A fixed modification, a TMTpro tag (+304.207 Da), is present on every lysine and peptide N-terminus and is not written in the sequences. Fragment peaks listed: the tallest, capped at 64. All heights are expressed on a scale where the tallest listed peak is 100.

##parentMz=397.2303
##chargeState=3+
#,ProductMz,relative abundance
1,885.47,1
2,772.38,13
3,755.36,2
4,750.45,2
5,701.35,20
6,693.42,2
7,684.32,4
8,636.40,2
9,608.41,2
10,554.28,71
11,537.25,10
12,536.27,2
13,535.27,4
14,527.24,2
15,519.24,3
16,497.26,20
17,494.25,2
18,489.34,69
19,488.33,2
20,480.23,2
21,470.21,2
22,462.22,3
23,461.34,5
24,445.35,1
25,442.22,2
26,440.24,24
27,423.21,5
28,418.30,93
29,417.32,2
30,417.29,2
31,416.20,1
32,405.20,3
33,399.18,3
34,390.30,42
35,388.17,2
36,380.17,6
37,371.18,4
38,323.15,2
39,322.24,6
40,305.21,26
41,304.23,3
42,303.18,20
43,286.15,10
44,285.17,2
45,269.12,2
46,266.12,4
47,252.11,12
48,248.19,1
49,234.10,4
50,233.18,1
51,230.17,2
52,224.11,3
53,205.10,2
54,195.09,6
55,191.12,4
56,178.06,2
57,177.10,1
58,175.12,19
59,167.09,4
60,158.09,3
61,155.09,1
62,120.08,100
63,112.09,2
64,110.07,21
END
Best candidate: IAFGGHQR [0.99]
Modified residues: only the fixed ones
Molecular formula: C47[13C]7H85N15[15N]2O13
Monoisotopic mass: 1188.6688 Da
Precursor mass error: +0.2 ppm
Protein's organism: Mus musculus
Precursor neutral mass: 1188.669 Da
Ions assigned: 110.07: Imm-H, 112.09: Imm-R-17, 120.08: Imm-F, 158.09: y1-17, 167.09: GH-28 internal, 175.12: y1, 177.10: FG-28 internal, 195.09: GH internal, 205.10: FG internal, 252.11: GGH internal, 266.12: HQ internal, 285.17: y2-18, 286.15: y2-17, 303.18: y2, 305.21: cleaved tag, 323.15: GHQ internal, 380.17: GGHQ internal, 390.30: a1, 399.18: FGGH internal, 418.30: b1, 423.21: y3-17, 440.24: y3, 461.34: a2, 480.23: y4-17, 489.34: b2, 497.26: y4, 537.25: y5-17, 554.28: y5, 608.41: a3, 636.40: b3, 684.32: y6-17, 693.42: b4, 701.35: y6, 750.45: b5, 755.36: y7-17, 772.38: y7

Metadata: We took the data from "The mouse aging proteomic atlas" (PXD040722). Organism(s): Mus musculus. Experimental condition: strain: C57BL/6J; genotype: wild type; mixed in run: ages 6, 15, 24 and 30 months. Cleavage enzyme: trypsin. MS/MS acquired on Orbitrap Fusion Lumos.